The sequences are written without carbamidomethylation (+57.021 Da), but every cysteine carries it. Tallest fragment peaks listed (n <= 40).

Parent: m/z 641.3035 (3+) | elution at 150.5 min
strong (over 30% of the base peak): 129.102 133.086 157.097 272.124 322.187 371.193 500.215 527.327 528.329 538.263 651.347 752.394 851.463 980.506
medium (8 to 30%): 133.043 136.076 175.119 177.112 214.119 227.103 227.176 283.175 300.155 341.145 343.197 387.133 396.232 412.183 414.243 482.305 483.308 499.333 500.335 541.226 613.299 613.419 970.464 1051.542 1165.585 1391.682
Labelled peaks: y1+ +R at 175.119, y2+ +F at 322.187, y4+ +TD at 538.263, y5+ +L at 651.347, y6+ +T at 752.394, y7+ +V at 851.463, y8+ +E at 980.506, y9+ +A at 1051.542, y10+ +N at 1165.585, y12+ +PE at 1391.682, b1+ +[Carbamyl]-I at 157.097, b2+ +D at 272.124, b3+ +V at 371.193, a1+ at 129.102, a3+ at 343.197, internal PE at 227.103, internal AEV at 300.155, internal PEN at 341.145, internal CPE at 387.133, internal PENA at 412.183, internal PENAE at 541.226, imm(C(cam)) at 133.043
Matches:
#1 [Carbamyl]-IDVCPENAEVTLTDFR | very likely
Mods: carbamylation on the N-terminus
Calculated monoisotopic mass: 1920.8887 Da
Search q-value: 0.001

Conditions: Taxon: Homo sapiens. Sample details: material: intervertebral disc; extract: 4M guanidine hydrochloride extract, tryptic peptides; fraction: high pH reversed-phase fraction 2. Enzyme: trypsin. Fragmentation: HCD; instrument: Orbitrap Fusion Lumos.